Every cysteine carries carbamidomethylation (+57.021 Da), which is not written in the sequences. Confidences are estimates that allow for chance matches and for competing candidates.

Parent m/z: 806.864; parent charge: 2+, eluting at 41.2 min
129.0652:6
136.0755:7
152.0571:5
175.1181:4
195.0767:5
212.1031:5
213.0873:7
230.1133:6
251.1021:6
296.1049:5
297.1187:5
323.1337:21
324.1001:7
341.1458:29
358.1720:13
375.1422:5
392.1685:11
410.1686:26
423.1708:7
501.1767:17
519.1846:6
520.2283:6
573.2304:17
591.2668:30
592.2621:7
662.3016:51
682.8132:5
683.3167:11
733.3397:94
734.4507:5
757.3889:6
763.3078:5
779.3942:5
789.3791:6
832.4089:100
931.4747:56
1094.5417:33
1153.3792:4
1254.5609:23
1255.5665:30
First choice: ETQCYVVAAAQCGR (confidence 99%)
Mods: only the fixed ones; Explained intensity: 78%; Protein: Deaminated glutathione amidase (NIT1, Q86X76); Precursor neutral mass: 1611.713 Da; Residues the ladder does not order: E1-Q3, C12-G13
Ion assignments:
m/z 175.12: y1
m/z 392.17: y3
m/z 520.23: y4
m/z 591.27: y5
m/z 662.30: y6
m/z 733.34: y7
m/z 832.41: y8
m/z 931.47: y9
m/z 1094.54: y10
m/z 1254.56: y11
m/z 519.18: b4
m/z 375.14: y3-NH3
m/z 213.09: b2-H2O
m/z 341.15: b3-H2O
m/z 501.18: b4-H2O
m/z 763.31: b6-H2O
m/z 212.10: int TQ-H2O
m/z 230.11: int TQ
m/z 296.10: int CY-CO
m/z 324.10: int CY
m/z 423.17: int CYV
m/z 136.08: Imm-Y
m/z 1255.57: y11 iso1

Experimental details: The sample under study is from Homo sapiens. Conditions of this sample: strain: HCA2-hTert; material: primary fibroblasts; genotype: wild type; treatment: heavy SILAC labeling (13C6 Arg, 13C6 Lys); time: 4 days of labeling; medium: SILAC MEM with 15% dialyzed FBS; setting: confluent quiescent culture; fraction: 4. The experiment used HCD for fragmentation.